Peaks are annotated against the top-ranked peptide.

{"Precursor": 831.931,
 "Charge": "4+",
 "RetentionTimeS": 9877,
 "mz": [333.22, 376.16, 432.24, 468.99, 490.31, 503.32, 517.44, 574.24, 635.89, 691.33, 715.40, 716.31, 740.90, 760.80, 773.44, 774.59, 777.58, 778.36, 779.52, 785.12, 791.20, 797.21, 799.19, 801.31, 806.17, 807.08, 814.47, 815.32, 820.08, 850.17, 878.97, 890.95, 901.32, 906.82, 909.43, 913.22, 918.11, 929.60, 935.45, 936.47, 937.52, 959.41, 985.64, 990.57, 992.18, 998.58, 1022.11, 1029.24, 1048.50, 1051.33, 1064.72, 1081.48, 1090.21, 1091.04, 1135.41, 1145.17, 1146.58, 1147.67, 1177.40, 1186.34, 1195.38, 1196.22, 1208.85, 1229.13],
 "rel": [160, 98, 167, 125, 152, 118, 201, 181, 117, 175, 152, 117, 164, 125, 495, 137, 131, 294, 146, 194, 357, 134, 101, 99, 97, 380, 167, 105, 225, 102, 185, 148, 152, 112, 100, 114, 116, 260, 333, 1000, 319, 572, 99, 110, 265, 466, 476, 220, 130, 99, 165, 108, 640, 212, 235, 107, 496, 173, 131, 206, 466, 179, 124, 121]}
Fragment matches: y3 +ASR = 333.22, y4 +V = 432.24, y5 +A = 503.32, y7 +TS = 691.33, y8 +S = 778.36, y9 +M = 909.43, y20^2 = 1090.21, y22^2 +PL = 1195.38, b2 +[TMT6plex]-FL = 490.31, b5 +PEG = 773.44, b6 +Y = 936.47, b15^2 = 985.64, b18^2 +AVE = 1135.41, b19^2 +F = 1208.85, b8 or y21^2 = 1146.58, b5 isotope = 774.59, y8 isotope = 779.52, b6 isotope = 937.52
Top candidate: [TMT6plex]-FLPEGYPLPLDLEQQAVEFMSTSAVASR (highly likely)
Chemical formula: C148[13C]4H235N34[15N]O46S
Share of listed intensity explained: 38%
Backbone bonds with an ion: 12 of 27
Protein's organism: Homo sapiens
Observed mass: 3323.695 Da
Residues the ladder does not order: F1-L2, P3-G5, P7-L8, P9-Q15, A16-E18, T22-S23, A26-R28

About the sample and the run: Sample origin: Homo sapiens. Experimental condition: fraction: 18. Digest: trypsin. Instrument = Orbitrap Fusion Lumos; fragmentation = CID. MS2 resolution: low (0.5 m/z tolerance).